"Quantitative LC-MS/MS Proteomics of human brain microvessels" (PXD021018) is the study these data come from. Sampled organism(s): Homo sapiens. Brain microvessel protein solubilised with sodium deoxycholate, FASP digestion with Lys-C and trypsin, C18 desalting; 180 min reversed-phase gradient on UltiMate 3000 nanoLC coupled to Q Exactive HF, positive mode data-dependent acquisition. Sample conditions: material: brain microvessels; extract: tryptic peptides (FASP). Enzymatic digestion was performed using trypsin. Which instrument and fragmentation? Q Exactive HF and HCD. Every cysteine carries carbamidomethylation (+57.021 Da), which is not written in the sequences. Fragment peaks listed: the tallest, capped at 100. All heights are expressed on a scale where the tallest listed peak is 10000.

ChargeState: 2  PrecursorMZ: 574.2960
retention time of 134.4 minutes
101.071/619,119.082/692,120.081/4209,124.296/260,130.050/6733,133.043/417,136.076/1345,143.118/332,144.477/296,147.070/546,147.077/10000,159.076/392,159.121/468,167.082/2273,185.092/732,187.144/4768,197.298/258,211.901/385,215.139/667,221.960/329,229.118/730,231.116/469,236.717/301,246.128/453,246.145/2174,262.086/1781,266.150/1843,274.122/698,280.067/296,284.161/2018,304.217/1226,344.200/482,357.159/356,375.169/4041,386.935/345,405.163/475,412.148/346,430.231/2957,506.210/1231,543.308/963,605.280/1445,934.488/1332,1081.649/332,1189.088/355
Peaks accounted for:
101.071	Q immonium
130.050	y1-NH3+
133.043	C(cam) immonium
147.077	y1+
167.082	PS-H2O internal
185.092	PS internal
229.118	y2-NH3+
231.116	MV internal
246.128	CL-CO internal
246.145	y2+
262.086	b2+
266.150	PSV-H2O internal
274.122	CL internal
284.161	PSV internal
344.200	LMV internal
357.159	b3-H2O+
375.169	b3+
405.163	CLM internal
430.231	y4+
506.210	b4+
605.280	b5+
Likeliest peptide: TCLMVLPSVQ [99%]
Molecular formula: C49H86N12O15S2; Monoisotopic mass: 1146.5777 Da; Intensity explained: 67%; Bond coverage: 7 of 9; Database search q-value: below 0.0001; From protein: Caveolin-2 (CAV2, P51636); Neutral mass: 1146.577 Da; Peptide ends: one end was not made by the enzyme; Order taken from the database: T1-C2, P7-S8